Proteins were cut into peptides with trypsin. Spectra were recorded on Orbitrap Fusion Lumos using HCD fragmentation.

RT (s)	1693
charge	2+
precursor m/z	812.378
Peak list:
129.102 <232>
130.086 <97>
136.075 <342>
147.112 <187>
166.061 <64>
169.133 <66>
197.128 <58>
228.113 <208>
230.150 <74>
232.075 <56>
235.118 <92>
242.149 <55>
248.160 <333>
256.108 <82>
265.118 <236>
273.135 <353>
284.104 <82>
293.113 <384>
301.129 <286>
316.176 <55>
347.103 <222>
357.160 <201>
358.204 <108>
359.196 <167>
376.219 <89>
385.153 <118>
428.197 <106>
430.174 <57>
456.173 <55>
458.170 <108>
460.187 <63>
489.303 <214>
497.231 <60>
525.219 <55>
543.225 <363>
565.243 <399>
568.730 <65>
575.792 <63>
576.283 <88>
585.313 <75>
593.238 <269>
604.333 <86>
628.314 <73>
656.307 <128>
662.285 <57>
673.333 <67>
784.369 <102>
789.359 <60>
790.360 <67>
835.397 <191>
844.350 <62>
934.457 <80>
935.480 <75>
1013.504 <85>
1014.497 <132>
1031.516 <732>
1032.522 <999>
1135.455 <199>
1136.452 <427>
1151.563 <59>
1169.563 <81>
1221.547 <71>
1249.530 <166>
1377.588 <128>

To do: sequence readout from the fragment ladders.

The uncharged mass of the precursor at m/z 812.378 (2+) is 1622.741 Da.

y ions: C-terminus first, starting mass water plus a proton (19.018):
y1 147.112: +128.094 = K
y2 248.160: +101.048 = T
y3 376.219: +128.059 = Q
y4 489.303: +113.084 = L/I
y5 604.333: +115.030 = D
y7 835.397: +231.064 = perhaps A + C(+57.02) (order unknown)
y8 934.457: +99.060 = V
y9 1031.516: +97.059 = P
Last y ion to whole peptide (MH+): 592.23 = a gap that this step does not resolve

The b ions, taken from the N-terminus, build up from a proton (1.007):
b2 293.113: +292.106 = perhaps E + Y (order unknown)
b3 456.173: +163.060 = Y
b4 593.238: +137.065 = H
b6 789.359: +196.121 = perhaps P + V (order unknown)
b? 1135.455: +346.096 = perhaps C(+57.02) + W (order unknown)

These steps get as far as (292.106 Da)YHPV(231.064 Da)DLQTK, leaving the gaps open. Leu and Ile weigh the same, so both are written L.

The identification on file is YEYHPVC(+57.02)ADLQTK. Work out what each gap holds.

YE weighs 292.106, for the gap of 292.106.
C(+57.02)A weighs 231.068, for the gap of 231.064.
Its calculated mass is 1622.740 Da, and the precursor gives 1622.741.

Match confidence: 0.99
Fragment assignments:
147.112,y1
248.160,y2
376.219,y3
489.303,y4
604.333,y5
835.397,y7
934.457,y8
1031.516,y9
293.113,b2
456.173,b3
593.238,b4
789.359,b6
1135.455,b9
129.102,y1-H2O
130.086,y1-NH3
230.150,y2-H2O
358.204,y3-H2O
359.196,y3-NH3
1013.504,y9-H2O
1014.497,y9-NH3
1151.563,y10-NH3
575.792,y10-H2O++
576.283,y10-NH3++
265.118,a2
565.243,a4
169.133,int(PV-CO)
197.128,int(PV)
232.075,int(C(+57.02)A)
235.118,int(HP)
242.149,int(LQ)
273.135,int(YH-CO)
301.129,int(YH)
347.103,int(C(+57.02)AD)
357.160,int(PVC(+57.02))
428.197,int(PVC(+57.02)A)
430.174,int(EYH)
460.187,int(C(+57.02)ADL)
543.225,int(PVC(+57.02)AD)
656.307,int(PVC(+57.02)ADL)
136.075,immonium Y